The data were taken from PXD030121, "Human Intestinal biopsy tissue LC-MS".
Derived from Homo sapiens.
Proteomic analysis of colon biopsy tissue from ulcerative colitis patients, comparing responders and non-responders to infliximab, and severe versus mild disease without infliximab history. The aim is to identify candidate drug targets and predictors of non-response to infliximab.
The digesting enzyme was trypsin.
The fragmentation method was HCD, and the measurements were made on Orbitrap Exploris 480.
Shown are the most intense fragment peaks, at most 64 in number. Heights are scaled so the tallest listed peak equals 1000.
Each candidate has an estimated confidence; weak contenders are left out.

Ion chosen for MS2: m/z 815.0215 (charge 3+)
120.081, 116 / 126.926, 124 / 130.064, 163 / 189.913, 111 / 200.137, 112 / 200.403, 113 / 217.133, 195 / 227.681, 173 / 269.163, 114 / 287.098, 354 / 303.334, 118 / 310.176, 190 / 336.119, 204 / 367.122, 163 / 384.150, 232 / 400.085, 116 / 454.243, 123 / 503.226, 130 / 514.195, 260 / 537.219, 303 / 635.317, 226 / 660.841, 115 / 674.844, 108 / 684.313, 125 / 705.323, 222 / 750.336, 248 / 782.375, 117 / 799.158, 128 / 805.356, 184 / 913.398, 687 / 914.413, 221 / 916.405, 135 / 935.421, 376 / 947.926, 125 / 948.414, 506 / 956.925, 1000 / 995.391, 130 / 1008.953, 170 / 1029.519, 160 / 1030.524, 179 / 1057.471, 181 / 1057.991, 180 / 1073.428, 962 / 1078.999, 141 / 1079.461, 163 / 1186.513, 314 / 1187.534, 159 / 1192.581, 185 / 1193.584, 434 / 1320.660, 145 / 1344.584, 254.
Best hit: GDNPFPK[+43.0058]NADGTIC[+57.0215]YDSTHYK
Estimated confidence: 85%
Modified residues: carbamylation on K7 and carbamidomethylation on C14
Molecular formula: C105H151N29O37S
Error: -4.9 ppm
Matched intensity: 48%
Source protein: Aldo-keto reductase family 1 member A1 (AKR1A1, P14550)
Order not shown by the fragments: G1-N3, P6-D10, G11-T12, S17-H19, Y20-K21
Ion assignments:
120.081, 116 (F immonium) / 126.926, 124 (?) / 130.064, 163 (?) / 189.913, 111 (?) / 200.137, 112 (?) / 200.403, 113 (?) / 217.133, 195 (?) / 227.681, 173 (?) / 269.163, 114 (?) / 287.098, 354 (b3) / 303.334, 118 (?) / 310.176, 190 (y2) / 336.119, 204 (?) / 367.122, 163 (b4-NH3) / 384.150, 232 (b4) / 400.085, 116 (?) / 454.243, 123 (?) / 503.226, 130 (?) / 514.195, 260 (b5-NH3) / 537.219, 303 (y8 2+) / 635.317, 226 (y5) / 660.841, 115 (?) / 674.844, 108 (?) / 684.313, 125 (?) / 705.323, 222 (?) / 750.336, 248 (y6) / 782.375, 117 (?) / 799.158, 128 (?) / 805.356, 184 (?) / 913.398, 687 (y7) / 914.413, 221 (?) / 916.405, 135 (?) / 935.421, 376 (?) / 947.926, 125 (y16-H2O 2+) / 948.414, 506 (?) / 956.925, 1000 (y16 2+) / 995.391, 130 (?) / 1008.953, 170 (?) / 1029.519, 160 (?) / 1030.524, 179 (?) / 1057.471, 181 (?) / 1057.991, 180 (?) / 1073.428, 962 (y8) / 1078.999, 141 (y18 2+) / 1079.461, 163 (?) / 1186.513, 314 (y9) / 1187.534, 159 (?) / 1192.581, 185 (?) / 1193.584, 434 (?) / 1320.660, 145 (?) / 1344.584, 254 (y11).